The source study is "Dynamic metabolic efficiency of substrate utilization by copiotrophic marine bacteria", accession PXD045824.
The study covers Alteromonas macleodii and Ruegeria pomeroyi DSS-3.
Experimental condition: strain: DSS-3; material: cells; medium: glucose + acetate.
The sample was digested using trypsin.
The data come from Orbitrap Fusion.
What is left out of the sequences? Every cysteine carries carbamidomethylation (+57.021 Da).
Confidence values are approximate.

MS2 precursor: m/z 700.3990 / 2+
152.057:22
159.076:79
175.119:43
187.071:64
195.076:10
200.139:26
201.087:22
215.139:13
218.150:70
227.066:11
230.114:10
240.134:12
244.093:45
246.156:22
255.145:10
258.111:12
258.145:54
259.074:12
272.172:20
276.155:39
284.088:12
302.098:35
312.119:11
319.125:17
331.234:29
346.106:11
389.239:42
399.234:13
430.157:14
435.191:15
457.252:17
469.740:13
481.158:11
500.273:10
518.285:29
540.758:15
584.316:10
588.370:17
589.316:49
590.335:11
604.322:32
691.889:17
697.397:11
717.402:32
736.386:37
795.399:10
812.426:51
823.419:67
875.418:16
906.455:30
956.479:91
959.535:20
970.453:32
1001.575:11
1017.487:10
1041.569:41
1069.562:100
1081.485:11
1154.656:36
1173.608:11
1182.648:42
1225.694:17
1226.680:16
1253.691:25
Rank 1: RIEQGIDSGLLAK - 0.99
Theoretical neutral mass: 1398.7831 Da; Error: +0.3 ppm; Share of listed intensity explained: 39%; From protein: Transcriptional regulator, GntR family (SPO1842, Q5LSC6); Location: 33-45; Measured neutral mass: 1398.783 Da; Residues whose order the peaks leave open: R1-E3, Q4-G5, S8-G9
Peaks accounted for:
y_2-H2O+	200.139
y_2+	218.150
internal SGL-H2O	240.134
internal SGL	258.145
y_3+	331.234
b_3+	399.234
b_9-H2O++	469.740
b_5+	584.316
y_6+	588.370
p-NH3++	691.889
b_6+	697.397
b_7-NH3+	795.399
b_7+	812.426
b_9+	956.479
a_10+	1041.569
b_10+	1069.562
a_11+	1154.656
b_11+	1182.648
a_12+	1225.694
b_12+	1253.691
Further peaks fit a co-eluting peptide: DADQM[Oxidation]SFAEIEK, 2+, precursor 700.30. Ions: b_2+ 187.071, y_2+ 276.155, b_3+ 302.098, y_3+ 389.239, b_4+ 430.157, y_4+ 518.285, y_5+ 589.316, y_6+ 736.386, y_7+ 823.419, y_8+ 970.453